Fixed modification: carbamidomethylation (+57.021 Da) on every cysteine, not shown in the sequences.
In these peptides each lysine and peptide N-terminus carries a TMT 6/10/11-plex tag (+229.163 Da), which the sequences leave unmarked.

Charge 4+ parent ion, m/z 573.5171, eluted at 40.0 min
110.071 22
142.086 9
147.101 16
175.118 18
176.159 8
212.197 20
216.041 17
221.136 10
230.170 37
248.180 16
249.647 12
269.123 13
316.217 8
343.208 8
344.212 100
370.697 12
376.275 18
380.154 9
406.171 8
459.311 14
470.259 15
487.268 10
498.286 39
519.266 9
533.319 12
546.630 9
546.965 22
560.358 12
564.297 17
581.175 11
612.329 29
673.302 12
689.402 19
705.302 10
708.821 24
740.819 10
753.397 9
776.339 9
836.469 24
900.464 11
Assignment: NPGNQAAY(+79.97)EHFETM(+15.99)K 0.99
PTMs: phosphorylation on Y8 and oxidation on M14
Theoretical neutral mass: 2290.0495 Da
Mass error: -4.5 ppm
Matched intensity: 68%
Bonds covered: 10 of 14
From protein: Vinculin (VCL, P18206)
Measured neutral mass: 2290.039 Da
Stretches of unproven order: P2-G3, Y8-E9, E12-M14
Peak identities: 110.071: Imm-H; 216.041: Imm-Y(ph); 230.170: tag ion; 269.123: internal PGN; 316.217: a1; 344.212: b1; 376.275: y1; 459.311: y2-CH4SO; 487.268: y6-CH4SO++; 498.286: b3; 519.266: y6++; 560.358: y3-CH4SO; 581.175: internal AY(+79.97)EH; 612.329: b4; 673.302: y8-CH4SO++; 689.402: y4-CH4SO; 705.302: y8++; 708.821: y9-CH4SO++; 740.819: y9++; 753.397: y4; 776.339: y10++; 836.469: y5-CH4SO; 900.464: y5

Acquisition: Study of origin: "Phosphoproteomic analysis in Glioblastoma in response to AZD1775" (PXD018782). Species sampled: Homo sapiens. Sample details: strain: patient-derived xenograft line GBM12; material: glioblastoma xenograft tumour tissue; health: glioblastoma; method: TMT10plex labelling. enzyme=trypsin. Precursors were fragmented using HCD.